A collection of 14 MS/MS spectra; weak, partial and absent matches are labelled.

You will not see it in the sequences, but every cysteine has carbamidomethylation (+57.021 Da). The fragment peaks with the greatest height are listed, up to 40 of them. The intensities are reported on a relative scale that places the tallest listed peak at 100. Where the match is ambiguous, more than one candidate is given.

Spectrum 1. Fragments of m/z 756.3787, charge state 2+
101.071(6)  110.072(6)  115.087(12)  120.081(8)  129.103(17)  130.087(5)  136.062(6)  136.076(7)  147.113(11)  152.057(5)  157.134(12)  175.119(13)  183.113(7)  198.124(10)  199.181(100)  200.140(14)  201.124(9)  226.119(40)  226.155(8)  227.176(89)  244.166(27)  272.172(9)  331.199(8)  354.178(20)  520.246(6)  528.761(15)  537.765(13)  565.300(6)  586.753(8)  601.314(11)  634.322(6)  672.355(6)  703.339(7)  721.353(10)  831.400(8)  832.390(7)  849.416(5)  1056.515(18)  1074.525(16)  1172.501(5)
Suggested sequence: LIIPQQSS[+79.9663]FSSPK - 80%; LIIPQQS[+79.9663]SFSSPK - 10%
Species: Neurospora crassa
Peaks accounted for (first sequence):
101.071(6)(imm(Q))  110.072(6)(n/a)  115.087(12)(n/a)  120.081(8)(imm(F))  129.103(17)(y1-H2O)  130.087(5)(y1-NH3)  136.062(6)(n/a)  136.076(7)(n/a)  147.113(11)(y1)  152.057(5)(n/a)  157.134(12)(n/a)  175.119(13)(n/a)  183.113(7)(n/a)  198.124(10)(int(PQ-CO))  199.181(100)(a2)  200.140(14)(n/a)  201.124(9)(n/a)  226.119(40)(int(PQ))  226.155(8)(y2-H2O)  227.176(89)(b2)  244.166(27)(y2)  272.172(9)(n/a)  331.199(8)(y3)  354.178(20)(int(PQQ))  520.246(6)(n/a)  528.761(15)(n/a)  537.765(13)(y10-H3PO4++)  565.300(6)(y5)  586.753(8)(y10++)  601.314(11)(n/a)  634.322(6)(y6-H3PO4)  672.355(6)(n/a)  703.339(7)(n/a)  721.353(10)(y7-H3PO4)  831.400(8)(n/a)  832.390(7)(n/a)  849.416(5)(y8-H3PO4)  1056.515(18)(n/a)  1074.525(16)(y10-H3PO4)  1172.501(5)(y10)

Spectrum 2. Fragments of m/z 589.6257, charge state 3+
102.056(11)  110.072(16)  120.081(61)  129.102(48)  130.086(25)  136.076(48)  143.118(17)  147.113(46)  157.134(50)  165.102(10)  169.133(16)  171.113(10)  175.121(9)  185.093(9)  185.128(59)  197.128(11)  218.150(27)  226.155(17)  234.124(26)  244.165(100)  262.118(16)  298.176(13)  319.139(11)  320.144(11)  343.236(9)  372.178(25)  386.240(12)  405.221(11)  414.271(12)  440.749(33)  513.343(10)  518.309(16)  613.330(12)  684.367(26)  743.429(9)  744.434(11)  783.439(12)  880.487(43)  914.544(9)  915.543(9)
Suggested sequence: TTLCTVEGDNYVAVPK - 90%
Matched intensity: 38%
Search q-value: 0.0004
Species: Neurospora crassa
Order taken from the database: T1-Y11
Peaks accounted for:
102.056(11)(imm(E))  110.072(16)(n/a)  120.081(61)(n/a)  129.102(48)(y1-H2O)  130.086(25)(y1-NH3)  136.076(48)(imm(Y))  143.118(17)(n/a)  147.113(46)(y1)  157.134(50)(n/a)  165.102(10)(n/a)  169.133(16)(n/a)  171.113(10)(n/a)  175.121(9)(n/a)  185.093(9)(b2-H2O)  185.128(59)(n/a)  197.128(11)(n/a)  218.150(27)(n/a)  226.155(17)(y2-H2O)  234.124(26)(n/a)  244.165(100)(y2)  262.118(16)(n/a)  298.176(13)(b3-H2O)  319.139(11)(n/a)  320.144(11)(n/a)  343.236(9)(y3)  372.178(25)(n/a)  386.240(12)(n/a)  405.221(11)(n/a)  414.271(12)(y4)  440.749(33)(n/a)  513.343(10)(y5)  518.309(16)(n/a)  613.330(12)(n/a)  684.367(26)(n/a)  743.429(9)(n/a)  744.434(11)(n/a)  783.439(12)(n/a)  880.487(43)(n/a)  914.544(9)(n/a)  915.543(9)(n/a)

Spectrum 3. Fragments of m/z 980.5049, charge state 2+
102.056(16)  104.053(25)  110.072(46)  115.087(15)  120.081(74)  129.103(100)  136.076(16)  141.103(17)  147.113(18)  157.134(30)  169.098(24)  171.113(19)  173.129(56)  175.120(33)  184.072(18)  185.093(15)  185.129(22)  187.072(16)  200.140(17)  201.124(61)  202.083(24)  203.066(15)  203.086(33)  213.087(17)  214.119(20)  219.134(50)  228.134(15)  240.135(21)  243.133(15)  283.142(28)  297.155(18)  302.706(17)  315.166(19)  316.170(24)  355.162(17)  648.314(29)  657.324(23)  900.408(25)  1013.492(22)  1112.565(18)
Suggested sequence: ALKENDNDIVNSIMALSI - 90%
Matched intensity: 35%
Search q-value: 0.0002
Species: Neurospora crassa
Order taken from the database: A1-L2, K3-D8, N11-S12, I13-L16, S17-I18
Peaks accounted for:
102.056(16)(imm(E))  104.053(25)(imm(M))  110.072(46)(n/a)  115.087(15)(n/a)  120.081(74)(n/a)  129.103(100)(n/a)  136.076(16)(n/a)  141.103(17)(n/a)  147.113(18)(n/a)  157.134(30)(a2)  169.098(24)(n/a)  171.113(19)(n/a)  173.129(56)(n/a)  175.120(33)(n/a)  184.072(18)(n/a)  185.093(15)(n/a)  185.129(22)(b2)  187.072(16)(n/a)  200.140(17)(n/a)  201.124(61)(y2-H2O)  202.083(24)(n/a)  203.066(15)(n/a)  203.086(33)(n/a)  213.087(17)(n/a)  214.119(20)(n/a)  219.134(50)(y2)  228.134(15)(n/a)  240.135(21)(n/a)  243.133(15)(n/a)  283.142(28)(n/a)  297.155(18)(int(NSI-H2O))  302.706(17)(n/a)  315.166(19)(int(NSI))  316.170(24)(int(IMA))  355.162(17)(n/a)  648.314(29)(b12-H2O++)  657.324(23)(b12++)  900.408(25)(b8)  1013.492(22)(b9)  1112.565(18)(b10)

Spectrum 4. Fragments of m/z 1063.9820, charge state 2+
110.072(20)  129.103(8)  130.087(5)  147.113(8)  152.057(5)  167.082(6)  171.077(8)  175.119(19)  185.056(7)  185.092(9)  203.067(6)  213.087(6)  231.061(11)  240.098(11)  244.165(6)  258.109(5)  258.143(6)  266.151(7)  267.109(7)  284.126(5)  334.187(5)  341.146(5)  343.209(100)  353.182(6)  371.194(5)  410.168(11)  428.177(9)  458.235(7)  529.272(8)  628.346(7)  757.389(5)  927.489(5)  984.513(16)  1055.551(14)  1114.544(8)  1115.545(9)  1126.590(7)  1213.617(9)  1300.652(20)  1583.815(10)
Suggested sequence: S[+79.9663]TSTSPSVSSAAGGLEVADPAR - 30%; STSTS[+79.9663]PSVSSAAGGLEVADPAR - 30%; ST[+79.9663]STSPSVSSAAGGLEVADPAR - 15%; STS[+79.9663]TSPSVSSAAGGLEVADPAR - 15%
Species: Neurospora crassa
Peaks accounted for (first sequence):
110.072(20)(n/a)  129.103(8)(n/a)  130.087(5)(n/a)  147.113(8)(n/a)  152.057(5)(n/a)  167.082(6)(int(SP-H2O))  171.077(8)(b2-H3PO4)  175.119(19)(y1)  185.056(7)(n/a)  185.092(9)(int(SP))  203.067(6)(n/a)  213.087(6)(int(DP))  231.061(11)(n/a)  240.098(11)(n/a)  244.165(6)(n/a)  258.109(5)(b3-H3PO4)  258.143(6)(n/a)  266.151(7)(n/a)  267.109(7)(n/a)  284.126(5)(int(ADP))  334.187(5)(n/a)  341.146(5)(n/a)  343.209(100)(y3)  353.182(6)(n/a)  371.194(5)(int(SPSV))  410.168(11)(n/a)  428.177(9)(n/a)  458.235(7)(y4)  529.272(8)(y5)  628.346(7)(y6)  757.389(5)(y7)  927.489(5)(y9)  984.513(16)(y10)  1055.551(14)(y11)  1114.544(8)(n/a)  1115.545(9)(n/a)  1126.590(7)(y12)  1213.617(9)(y13)  1300.652(20)(y14)  1583.815(10)(y17)

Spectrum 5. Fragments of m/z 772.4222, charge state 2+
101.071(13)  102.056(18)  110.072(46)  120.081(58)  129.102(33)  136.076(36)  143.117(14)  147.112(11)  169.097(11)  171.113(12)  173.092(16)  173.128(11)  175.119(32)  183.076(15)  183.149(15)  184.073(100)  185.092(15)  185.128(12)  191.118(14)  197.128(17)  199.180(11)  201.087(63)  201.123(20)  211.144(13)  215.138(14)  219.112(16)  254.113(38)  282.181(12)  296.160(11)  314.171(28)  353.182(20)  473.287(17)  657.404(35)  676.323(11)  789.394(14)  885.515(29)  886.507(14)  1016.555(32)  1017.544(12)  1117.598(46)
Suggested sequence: EALLTMIDAILANR - 90%
Matched intensity: 36%
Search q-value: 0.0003
Species: Neurospora crassa
Order taken from the database: E1-A2, I7-D8, A9-I10, L11-N13
Peaks accounted for:
101.071(13)(n/a)  102.056(18)(a1)  110.072(46)(n/a)  120.081(58)(n/a)  129.102(33)(n/a)  136.076(36)(n/a)  143.117(14)(n/a)  147.112(11)(n/a)  169.097(11)(n/a)  171.113(12)(n/a)  173.092(16)(a2)  173.128(11)(n/a)  175.119(32)(y1)  183.076(15)(b2-H2O)  183.149(15)(n/a)  184.073(100)(n/a)  185.092(15)(n/a)  185.128(12)(n/a)  191.118(14)(n/a)  197.128(17)(n/a)  199.180(11)(n/a)  201.087(63)(b2)  201.123(20)(n/a)  211.144(13)(n/a)  215.138(14)(n/a)  219.112(16)(n/a)  254.113(38)(n/a)  282.181(12)(n/a)  296.160(11)(b3-H2O)  314.171(28)(b3)  353.182(20)(n/a)  473.287(17)(y4)  657.404(35)(y6)  676.323(11)(n/a)  789.394(14)(n/a)  885.515(29)(y8)  886.507(14)(n/a)  1016.555(32)(y9)  1017.544(12)(n/a)  1117.598(46)(y10)

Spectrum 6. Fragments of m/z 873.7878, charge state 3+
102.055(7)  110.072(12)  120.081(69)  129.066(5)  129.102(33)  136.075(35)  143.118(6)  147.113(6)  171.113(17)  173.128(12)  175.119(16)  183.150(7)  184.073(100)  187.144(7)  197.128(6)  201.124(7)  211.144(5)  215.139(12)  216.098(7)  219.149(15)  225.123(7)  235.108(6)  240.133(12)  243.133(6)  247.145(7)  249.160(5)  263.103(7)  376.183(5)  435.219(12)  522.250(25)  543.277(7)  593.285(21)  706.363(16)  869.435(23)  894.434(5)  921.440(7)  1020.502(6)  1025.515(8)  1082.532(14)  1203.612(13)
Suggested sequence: VASQYLAMGVLGSLFGGVYLASGGSSK - 90%
Matched intensity: 56%
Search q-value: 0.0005
Species: Neurospora crassa
Order taken from the database: V1-A2, S3-G9, L11-F15, G17-V18, G23-S26
Peaks accounted for:
102.055(7)(n/a)  110.072(12)(n/a)  120.081(69)(imm(F))  129.066(5)(n/a)  129.102(33)(y1-H2O)  136.075(35)(imm(Y))  143.118(6)(a2)  147.113(6)(y1)  171.113(17)(b2)  173.128(12)(int(SL-CO))  175.119(16)(n/a)  183.150(7)(n/a)  184.073(100)(n/a)  187.144(7)(n/a)  197.128(6)(n/a)  201.124(7)(int(SL))  211.144(5)(n/a)  215.139(12)(n/a)  216.098(7)(int(SQ))  219.149(15)(n/a)  225.123(7)(n/a)  235.108(6)(n/a)  240.133(12)(b3-H2O)  243.133(6)(n/a)  247.145(7)(n/a)  249.160(5)(n/a)  263.103(7)(n/a)  376.183(5)(n/a)  435.219(12)(y5)  522.250(25)(y6)  543.277(7)(n/a)  593.285(21)(y7)  706.363(16)(y8)  869.435(23)(y9)  894.434(5)(n/a)  921.440(7)(b9)  1020.502(6)(b10)  1025.515(8)(y11)  1082.532(14)(y12)  1203.612(13)(n/a)

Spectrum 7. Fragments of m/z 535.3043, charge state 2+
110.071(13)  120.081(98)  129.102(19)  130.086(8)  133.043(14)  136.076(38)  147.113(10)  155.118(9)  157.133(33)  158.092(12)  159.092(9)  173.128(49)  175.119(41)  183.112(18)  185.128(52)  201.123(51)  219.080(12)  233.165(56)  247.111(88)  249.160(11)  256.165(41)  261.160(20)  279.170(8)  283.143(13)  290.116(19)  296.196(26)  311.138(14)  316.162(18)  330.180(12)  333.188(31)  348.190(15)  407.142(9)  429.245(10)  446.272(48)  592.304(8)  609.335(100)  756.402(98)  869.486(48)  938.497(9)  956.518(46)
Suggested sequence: LSLFYLGTR - 99%
Matched intensity: 70%
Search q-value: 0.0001
Species: Neurospora crassa
Order taken from the database: G7-T8
Peaks accounted for:
110.071(13)(n/a)  120.081(98)(imm(F))  129.102(19)(n/a)  130.086(8)(n/a)  133.043(14)(n/a)  136.076(38)(imm(Y))  147.113(10)(n/a)  155.118(9)(n/a)  157.133(33)(n/a)  158.092(12)(y1-NH3)  159.092(9)(n/a)  173.128(49)(a2)  175.119(41)(y1)  183.112(18)(b2-H2O)  185.128(52)(n/a)  201.123(51)(b2)  219.080(12)(n/a)  233.165(56)(int(LF-CO))  247.111(88)(n/a)  249.160(11)(n/a)  256.165(41)(n/a)  261.160(20)(int(LF))  279.170(8)(n/a)  283.143(13)(int(FY-CO))  290.116(19)(n/a)  296.196(26)(b3-H2O)  311.138(14)(int(FY))  316.162(18)(y3-NH3)  330.180(12)(int(SLF-H2O))  333.188(31)(y3)  348.190(15)(int(SLF))  407.142(9)(n/a)  429.245(10)(y4-NH3)  446.272(48)(y4)  592.304(8)(y5-NH3)  609.335(100)(y5)  756.402(98)(y6)  869.486(48)(y7)  938.497(9)(n/a)  956.518(46)(y8)

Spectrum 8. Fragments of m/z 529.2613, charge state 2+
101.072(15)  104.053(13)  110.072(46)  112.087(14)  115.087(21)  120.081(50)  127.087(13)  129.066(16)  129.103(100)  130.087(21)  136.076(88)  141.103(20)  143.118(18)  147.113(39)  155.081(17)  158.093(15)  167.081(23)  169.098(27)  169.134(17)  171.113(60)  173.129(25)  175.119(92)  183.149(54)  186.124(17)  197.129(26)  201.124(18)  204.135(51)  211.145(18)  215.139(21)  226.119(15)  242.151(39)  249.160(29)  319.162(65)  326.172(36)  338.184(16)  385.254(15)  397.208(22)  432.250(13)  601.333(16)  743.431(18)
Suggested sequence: YLYLDDAGK - 60%
Peaks accounted for:
101.072(15)(n/a)  104.053(13)(n/a)  110.072(46)(n/a)  112.087(14)(n/a)  115.087(21)(n/a)  120.081(50)(n/a)  127.087(13)(n/a)  129.066(16)(n/a)  129.103(100)(y1-H2O)  130.087(21)(y1-NH3)  136.076(88)(imm(Y))  141.103(20)(n/a)  143.118(18)(n/a)  147.113(39)(y1)  155.081(17)(n/a)  158.093(15)(n/a)  167.081(23)(n/a)  169.098(27)(n/a)  169.134(17)(n/a)  171.113(60)(n/a)  173.129(25)(n/a)  175.119(92)(n/a)  183.149(54)(n/a)  186.124(17)(y2-H2O)  197.129(26)(n/a)  201.124(18)(n/a)  204.135(51)(y2)  211.145(18)(n/a)  215.139(21)(n/a)  226.119(15)(n/a)  242.151(39)(n/a)  249.160(29)(a2)  319.162(65)(n/a)  326.172(36)(n/a)  338.184(16)(n/a)  385.254(15)(n/a)  397.208(22)(n/a)  432.250(13)(n/a)  601.333(16)(n/a)  743.431(18)(n/a)

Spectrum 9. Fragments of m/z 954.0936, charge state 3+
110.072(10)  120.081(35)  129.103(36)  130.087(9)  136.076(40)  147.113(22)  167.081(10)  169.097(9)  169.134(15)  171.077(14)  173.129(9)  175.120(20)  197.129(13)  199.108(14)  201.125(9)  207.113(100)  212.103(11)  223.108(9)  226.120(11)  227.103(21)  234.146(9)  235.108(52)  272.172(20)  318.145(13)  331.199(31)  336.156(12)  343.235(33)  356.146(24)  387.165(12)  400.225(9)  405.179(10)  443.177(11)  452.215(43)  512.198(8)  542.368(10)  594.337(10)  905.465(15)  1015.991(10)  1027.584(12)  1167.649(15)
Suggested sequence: SFTSYEDASAFAAGRPVASATSTSS[+79.9663]PSK - 55%; SFTSYEDASAFAAGRPVAS[+79.9663]ATSTSSPSK - 10%; SFTSYEDASAFAAGRPVASATS[+79.9663]TSSPSK - 10%; SFTSYEDASAFAAGRPVASATSTS[+79.9663]SPSK - 5%
Peaks accounted for (first sequence):
110.072(10)(n/a)  120.081(35)(imm(F))  129.103(36)(y1-H2O)  130.087(9)(y1-NH3)  136.076(40)(imm(Y))  147.113(22)(y1)  167.081(10)(n/a)  169.097(9)(n/a)  169.134(15)(int(PV-CO))  171.077(14)(n/a)  173.129(9)(n/a)  175.120(20)(n/a)  197.129(13)(int(PV))  199.108(14)(n/a)  201.125(9)(n/a)  207.113(100)(a2)  212.103(11)(n/a)  223.108(9)(n/a)  226.120(11)(n/a)  227.103(21)(n/a)  234.146(9)(y2)  235.108(52)(b2)  272.172(20)(n/a)  318.145(13)(b3-H2O)  331.199(31)(y3)  336.156(12)(b3)  343.235(33)(n/a)  356.146(24)(n/a)  387.165(12)(y7++)  400.225(9)(y4-H3PO4)  405.179(10)(b4-H2O)  443.177(11)(n/a)  452.215(43)(n/a)  512.198(8)(n/a)  542.368(10)(n/a)  594.337(10)(n/a)  905.465(15)(n/a)  1015.991(10)(y21++)  1027.584(12)(n/a)  1167.649(15)(n/a)

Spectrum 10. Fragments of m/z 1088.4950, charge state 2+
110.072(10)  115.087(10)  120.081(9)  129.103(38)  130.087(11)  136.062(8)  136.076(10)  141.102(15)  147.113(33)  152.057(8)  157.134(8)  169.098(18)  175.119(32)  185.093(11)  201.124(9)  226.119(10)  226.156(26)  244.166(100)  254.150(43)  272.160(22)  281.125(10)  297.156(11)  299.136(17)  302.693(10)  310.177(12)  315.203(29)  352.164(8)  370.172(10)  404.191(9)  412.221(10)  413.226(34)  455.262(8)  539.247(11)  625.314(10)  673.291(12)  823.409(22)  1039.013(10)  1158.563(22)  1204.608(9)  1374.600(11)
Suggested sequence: ASILSADTDGPHS[+79.9663]ASEEIAPK - 45%; ASILSADTDGPHSAS[+79.9663]EEIAPK - 40%
Species: Neurospora crassa
Peaks accounted for (first sequence):
110.072(10)(imm(H))  115.087(10)(n/a)  120.081(9)(n/a)  129.103(38)(y1-H2O)  130.087(11)(y1-NH3)  136.062(8)(n/a)  136.076(10)(n/a)  141.102(15)(n/a)  147.113(33)(y1)  152.057(8)(n/a)  157.134(8)(n/a)  169.098(18)(n/a)  175.119(32)(n/a)  185.093(11)(n/a)  201.124(9)(n/a)  226.119(10)(n/a)  226.156(26)(y2-H2O)  244.166(100)(y2)  254.150(43)(b3-H2O)  272.160(22)(b3)  281.125(10)(n/a)  297.156(11)(n/a)  299.136(17)(n/a)  302.693(10)(n/a)  310.177(12)(n/a)  315.203(29)(y3)  352.164(8)(n/a)  370.172(10)(n/a)  404.191(9)(n/a)  412.221(10)(n/a)  413.226(34)(n/a)  455.262(8)(n/a)  539.247(11)(n/a)  625.314(10)(n/a)  673.291(12)(n/a)  823.409(22)(n/a)  1039.013(10)(n/a)  1158.563(22)(n/a)  1204.608(9)(y12-H3PO4)  1374.600(11)(n/a)

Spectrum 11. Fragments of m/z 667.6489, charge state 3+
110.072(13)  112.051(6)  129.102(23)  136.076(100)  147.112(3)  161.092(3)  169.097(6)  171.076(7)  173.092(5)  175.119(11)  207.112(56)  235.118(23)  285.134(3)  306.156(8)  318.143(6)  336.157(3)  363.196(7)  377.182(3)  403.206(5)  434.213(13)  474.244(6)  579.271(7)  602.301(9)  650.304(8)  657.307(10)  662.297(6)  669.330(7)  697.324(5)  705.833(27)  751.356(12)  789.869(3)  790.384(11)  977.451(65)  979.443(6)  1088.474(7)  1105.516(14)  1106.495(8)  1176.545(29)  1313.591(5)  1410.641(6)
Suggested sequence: YATSPAPHAQPETASESTR - 99%
Matched intensity: 84%
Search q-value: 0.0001
Species: Neurospora crassa
Order taken from the database: Y1-T3, P5-A6, P11-E12, S15-E16, S17-T18
Peaks accounted for:
110.072(13)(imm(H))  112.051(6)(n/a)  129.102(23)(n/a)  136.076(100)(imm(Y))  147.112(3)(n/a)  161.092(3)(n/a)  169.097(6)(int(PA))  171.076(7)(n/a)  173.092(5)(int(AT))  175.119(11)(y1)  207.112(56)(a2)  235.118(23)(int(PH))  285.134(3)(n/a)  306.156(8)(int(APH))  318.143(6)(b3-H2O)  336.157(3)(b3)  363.196(7)(y3)  377.182(3)(n/a)  403.206(5)(int(PAPH))  434.213(13)(int(PHAQ))  474.244(6)(int(PAPHA))  579.271(7)(y5)  602.301(9)(int(PAPHAQ))  650.304(8)(y6)  657.307(10)(y12++)  662.297(6)(n/a)  669.330(7)(n/a)  697.324(5)(y13-NH3++)  705.833(27)(y13++)  751.356(12)(y7)  789.869(3)(y15++)  790.384(11)(n/a)  977.451(65)(y9)  979.443(6)(n/a)  1088.474(7)(y10-NH3)  1105.516(14)(y10)  1106.495(8)(n/a)  1176.545(29)(y11)  1313.591(5)(y12)  1410.641(6)(y13)

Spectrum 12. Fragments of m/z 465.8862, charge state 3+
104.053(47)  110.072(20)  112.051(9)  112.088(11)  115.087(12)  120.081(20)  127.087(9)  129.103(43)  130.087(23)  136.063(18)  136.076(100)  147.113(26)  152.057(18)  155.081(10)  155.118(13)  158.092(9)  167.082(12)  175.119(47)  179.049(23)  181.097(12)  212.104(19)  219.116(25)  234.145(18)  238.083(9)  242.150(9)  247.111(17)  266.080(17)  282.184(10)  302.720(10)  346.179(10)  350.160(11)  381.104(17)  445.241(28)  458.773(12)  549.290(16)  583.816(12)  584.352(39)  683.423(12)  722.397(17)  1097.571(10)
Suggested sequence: MPS[+79.9663]RTNLAPNSK - 45%; MPSRT[+79.9663]NLAPNSK - 45%
Species: Neurospora crassa
Peaks accounted for (first sequence):
104.053(47)(imm(M))  110.072(20)(n/a)  112.051(9)(n/a)  112.088(11)(imm(R-NH3))  115.087(12)(n/a)  120.081(20)(n/a)  127.087(9)(n/a)  129.103(43)(y1-H2O)  130.087(23)(y1-NH3)  136.063(18)(n/a)  136.076(100)(n/a)  147.113(26)(y1)  152.057(18)(n/a)  155.081(10)(n/a)  155.118(13)(n/a)  158.092(9)(n/a)  167.082(12)(n/a)  175.119(47)(n/a)  179.049(23)(n/a)  181.097(12)(n/a)  212.104(19)(n/a)  219.116(25)(n/a)  234.145(18)(y2)  238.083(9)(n/a)  242.150(9)(n/a)  247.111(17)(n/a)  266.080(17)(n/a)  282.184(10)(n/a)  302.720(10)(n/a)  346.179(10)(n/a)  350.160(11)(n/a)  381.104(17)(n/a)  445.241(28)(y4)  458.773(12)(n/a)  549.290(16)(n/a)  583.816(12)(y11-H3PO4++)  584.352(39)(n/a)  683.423(12)(n/a)  722.397(17)(n/a)  1097.571(10)(n/a)

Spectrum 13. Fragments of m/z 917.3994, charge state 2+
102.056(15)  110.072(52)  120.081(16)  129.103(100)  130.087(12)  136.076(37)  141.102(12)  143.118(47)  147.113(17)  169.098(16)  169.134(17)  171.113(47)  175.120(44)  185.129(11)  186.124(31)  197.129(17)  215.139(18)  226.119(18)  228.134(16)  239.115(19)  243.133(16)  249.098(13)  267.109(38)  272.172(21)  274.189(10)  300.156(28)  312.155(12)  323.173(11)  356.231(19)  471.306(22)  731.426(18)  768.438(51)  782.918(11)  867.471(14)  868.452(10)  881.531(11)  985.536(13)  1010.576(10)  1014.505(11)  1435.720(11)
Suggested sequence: HETGS[+79.9663]IDSFTYGVANR - 35%; HET[+79.9663]GSIDSFTYGVANR - 20%
Peaks accounted for (first sequence):
102.056(15)(imm(E))  110.072(52)(imm(H))  120.081(16)(imm(F))  129.103(100)(n/a)  130.087(12)(n/a)  136.076(37)(imm(Y))  141.102(12)(n/a)  143.118(47)(n/a)  147.113(17)(n/a)  169.098(16)(n/a)  169.134(17)(n/a)  171.113(47)(n/a)  175.120(44)(y1)  185.129(11)(n/a)  186.124(31)(n/a)  197.129(17)(n/a)  215.139(18)(n/a)  226.119(18)(n/a)  228.134(16)(int(GVA))  239.115(19)(a2)  243.133(16)(n/a)  249.098(13)(b2-H2O)  267.109(38)(b2)  272.172(21)(n/a)  274.189(10)(n/a)  300.156(28)(n/a)  312.155(12)(n/a)  323.173(11)(n/a)  356.231(19)(n/a)  471.306(22)(n/a)  731.426(18)(n/a)  768.438(51)(n/a)  782.918(11)(n/a)  867.471(14)(n/a)  868.452(10)(n/a)  881.531(11)(n/a)  985.536(13)(n/a)  1010.576(10)(n/a)  1014.505(11)(y9)  1435.720(11)(n/a)

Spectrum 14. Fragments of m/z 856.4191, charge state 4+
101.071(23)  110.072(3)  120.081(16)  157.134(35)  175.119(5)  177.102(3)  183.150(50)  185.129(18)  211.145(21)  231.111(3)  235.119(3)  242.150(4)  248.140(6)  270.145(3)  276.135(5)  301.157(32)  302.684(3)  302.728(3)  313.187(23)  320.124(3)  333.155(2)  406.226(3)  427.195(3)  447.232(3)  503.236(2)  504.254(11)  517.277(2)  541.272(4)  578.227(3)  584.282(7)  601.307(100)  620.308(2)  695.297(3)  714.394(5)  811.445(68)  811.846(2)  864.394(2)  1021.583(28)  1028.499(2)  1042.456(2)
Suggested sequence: AIQFGFDES[+79.9663]PAITHSTPHAAGSVPIPIPGSNAR - 35%; AIQFGFDESPAITHSTPHAAGS[+79.9663]VPIPIPGSNAR - 25%; AIQFGFDESPAITHST[+79.9663]PHAAGSVPIPIPGSNAR - 20%; AIQFGFDESPAITHS[+79.9663]TPHAAGSVPIPIPGSNAR - 10%
Species: Neurospora crassa
Peaks accounted for (first sequence):
101.071(23)(imm(Q))  110.072(3)(imm(H))  120.081(16)(imm(F))  157.134(35)(a2)  175.119(5)(y1)  177.102(3)(n/a)  183.150(50)(int(PI-CO))  185.129(18)(b2)  211.145(21)(int(PI))  231.111(3)(n/a)  235.119(3)(int(PH))  242.150(4)(int(IQ))  248.140(6)(int(QF-CO))  270.145(3)(n/a)  276.135(5)(int(QF))  301.157(32)(y6++)  302.684(3)(n/a)  302.728(3)(n/a)  313.187(23)(b3)  320.124(3)(int(GFD))  333.155(2)(int(QFG))  406.226(3)(y8++)  427.195(3)(int(THST))  447.232(3)(y4)  503.236(2)(n/a)  504.254(11)(y5)  517.277(2)(b5)  541.272(4)(n/a)  578.227(3)(n/a)  584.282(7)(y6-NH3)  601.307(100)(y6)  620.308(2)(n/a)  695.297(3)(n/a)  714.394(5)(y7)  811.445(68)(y8)  811.846(2)(n/a)  864.394(2)(n/a)  1021.583(28)(y10)  1028.499(2)(n/a)  1042.456(2)(n/a)

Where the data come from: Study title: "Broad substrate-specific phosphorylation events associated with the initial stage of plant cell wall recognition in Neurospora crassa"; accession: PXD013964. This sample is of Neurospora crassa origin. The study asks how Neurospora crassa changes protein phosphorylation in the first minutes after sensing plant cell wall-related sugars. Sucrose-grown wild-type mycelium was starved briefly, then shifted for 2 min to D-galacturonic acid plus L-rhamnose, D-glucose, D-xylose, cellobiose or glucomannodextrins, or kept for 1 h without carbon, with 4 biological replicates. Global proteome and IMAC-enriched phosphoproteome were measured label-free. Protease used: trypsin. Recorded on Q Exactive.